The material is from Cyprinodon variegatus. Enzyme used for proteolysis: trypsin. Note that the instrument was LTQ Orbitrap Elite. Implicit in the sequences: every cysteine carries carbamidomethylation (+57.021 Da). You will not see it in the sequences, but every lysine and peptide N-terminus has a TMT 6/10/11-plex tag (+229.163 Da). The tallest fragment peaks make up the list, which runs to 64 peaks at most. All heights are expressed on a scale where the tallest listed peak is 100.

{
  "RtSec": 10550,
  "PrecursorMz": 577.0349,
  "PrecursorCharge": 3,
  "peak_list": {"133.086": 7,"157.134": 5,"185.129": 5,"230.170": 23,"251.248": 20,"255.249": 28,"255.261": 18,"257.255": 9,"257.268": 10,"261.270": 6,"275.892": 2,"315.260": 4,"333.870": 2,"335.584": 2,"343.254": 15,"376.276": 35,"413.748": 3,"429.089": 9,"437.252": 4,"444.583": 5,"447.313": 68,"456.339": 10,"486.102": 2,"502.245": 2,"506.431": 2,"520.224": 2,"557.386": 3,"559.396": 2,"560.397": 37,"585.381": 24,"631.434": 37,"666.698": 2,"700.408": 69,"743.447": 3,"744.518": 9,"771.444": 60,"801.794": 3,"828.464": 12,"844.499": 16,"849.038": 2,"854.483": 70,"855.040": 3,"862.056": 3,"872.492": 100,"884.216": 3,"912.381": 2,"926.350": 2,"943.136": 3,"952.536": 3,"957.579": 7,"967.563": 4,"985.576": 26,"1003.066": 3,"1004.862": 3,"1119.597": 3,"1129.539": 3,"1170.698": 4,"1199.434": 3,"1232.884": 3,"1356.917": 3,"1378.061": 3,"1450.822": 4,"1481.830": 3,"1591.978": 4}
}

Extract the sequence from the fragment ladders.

Precursor m/z 577.0349, charge 3+, neutral mass 1728.083 Da.

y series, reading in from the C-terminus, initial value water plus a proton (19.018):
y1 376.276: +357.258 = K(+229.16)
y2 447.313: +71.037 = A
y3 560.397: +113.084 = L/I
y4 631.434: +71.037 = A
y5 744.518: +113.084 = L/I
MH+ exceeds the last y ion by 984.57, corresponding to an unassigned stretch

b-ion ladder, read starting at the N-terminus, from a single proton (1.007):
b1 343.254: +342.247 = L/I with the terminal +229.16
b2 456.339: +113.085 = L/I
b3 585.381: +129.042 = E
b4 700.408: +115.027 = D
b5 771.444: +71.036 = A
b6 872.492: +101.048 = T
b7 985.576: +113.084 = L/I

Calculated mass 1728.080 Da; matched peptide LLEDATILAIAK. These steps cannot tell L from I.

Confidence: firm, 99%
Peak identities: 872.492 [b6], 854.483 [b6-H2O], 700.408 [b4], 447.313 [y2], 771.444 [b5], 631.434 [y4], 560.397 [y3], 376.276 [y1], 985.576 [b7], 585.381 [b3], 230.170 [intact tag], 844.499 [a6], 343.254 [b1], 456.339 [b2], 744.518 [y5], 957.579 [a7], 185.129 [int LA], 157.134 [int LA-CO], 967.563 [b7-H2O], 315.260 [a1], 743.447 [a5], 557.386 [a3]